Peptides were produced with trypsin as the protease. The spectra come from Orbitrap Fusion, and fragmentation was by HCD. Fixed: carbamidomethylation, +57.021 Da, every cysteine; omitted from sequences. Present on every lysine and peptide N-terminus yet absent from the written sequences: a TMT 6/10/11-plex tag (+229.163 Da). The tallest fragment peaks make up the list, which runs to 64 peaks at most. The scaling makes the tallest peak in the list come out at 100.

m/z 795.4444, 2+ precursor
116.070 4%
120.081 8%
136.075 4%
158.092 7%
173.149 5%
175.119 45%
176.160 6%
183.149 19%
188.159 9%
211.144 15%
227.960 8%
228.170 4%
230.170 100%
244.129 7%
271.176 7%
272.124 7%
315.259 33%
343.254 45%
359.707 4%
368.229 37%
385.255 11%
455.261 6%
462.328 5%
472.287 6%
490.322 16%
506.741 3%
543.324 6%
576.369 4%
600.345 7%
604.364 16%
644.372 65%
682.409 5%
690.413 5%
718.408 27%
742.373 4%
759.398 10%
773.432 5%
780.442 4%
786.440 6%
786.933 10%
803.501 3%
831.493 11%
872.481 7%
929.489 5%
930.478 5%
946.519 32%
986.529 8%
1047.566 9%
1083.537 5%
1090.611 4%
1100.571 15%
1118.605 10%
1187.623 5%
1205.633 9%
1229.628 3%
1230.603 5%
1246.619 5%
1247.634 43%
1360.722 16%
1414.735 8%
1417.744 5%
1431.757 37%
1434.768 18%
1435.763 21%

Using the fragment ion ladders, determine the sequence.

The precursor ion (m/z 795.4444, charge 2+) has a neutral mass of 1588.874 Da.

y series (read from the C-terminus; start 19.018, water plus a proton):
y1 175.119: +156.101 = R
y3 385.255: +210.136 = a gap (could be L/I + P, in either order)
y4 472.287: +87.032 = S
y5 543.324: +71.037 = A
y6 644.372: +101.048 = T
y7 759.398: +115.026 = D
y8 872.481: +113.083 = L/I
y9 986.529: +114.048 = N
y10 1100.571: +114.042 = N
y11 1247.634: +147.063 = F
Difference between MH+ and the last y ion: 342.25 = L/I with the terminal +229.16

b series, reading in from the N-terminus, initial value a proton (1.007):
b1 343.254: +342.247 = L/I with the terminal +229.16
b2 490.322: +147.068 = F
b3 604.364: +114.042 = N
b4 718.408: +114.044 = N
b5 831.493: +113.085 = L/I
b6 946.519: +115.026 = D
b7 1047.566: +101.047 = T
b8 1118.605: +71.039 = A
b9 1205.633: +87.028 = S
The gap from the last b ion to the whole peptide (MH+, less water) is 366.24, which corresponds to unidentified residues

The steps fix LFNNLDTAS[210.136]R, where a mass stands for residues that they leave open. L stands for leucine or isoleucine, which have the same mass.

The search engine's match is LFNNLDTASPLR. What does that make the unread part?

Gap 210.136 -> PL (210.137)
Whole peptide: calculated 1588.878 Da, measured 1588.874.

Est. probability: 99%
Fragment assignments: y1 at 175.119, y3 at 385.255, y4 at 472.287, y5 at 543.324, y6 at 644.372, y7 at 759.398, y8 at 872.481, y9 at 986.529, y10 at 1100.571, y11 at 1247.634, b1 at 343.254, b2 at 490.322, b3 at 604.364, b4 at 718.408, b5 at 831.493, b6 at 946.519, b7 at 1047.566, b8 at 1118.605, b9 at 1205.633, y1-NH3 at 158.092, y2-NH3 at 271.176, y3-NH3 at 368.229, y4-NH3 at 455.261, y7-NH3 at 742.373, y10-NH3 at 1083.537, y11-H2O at 1229.628, y11-NH3 at 1230.603, b6-NH3 at 929.489, b9-H2O at 1187.623, a1 at 315.259, a2 at 462.328, a3 at 576.369, a4 at 690.413, a5 at 803.501, a8 at 1090.611, p-H2O++ at 786.440, p-NH3++ at 786.933, int(PL-CO) at 183.149, int(PL) at 211.144, Imm-F at 120.081, intact tag at 230.170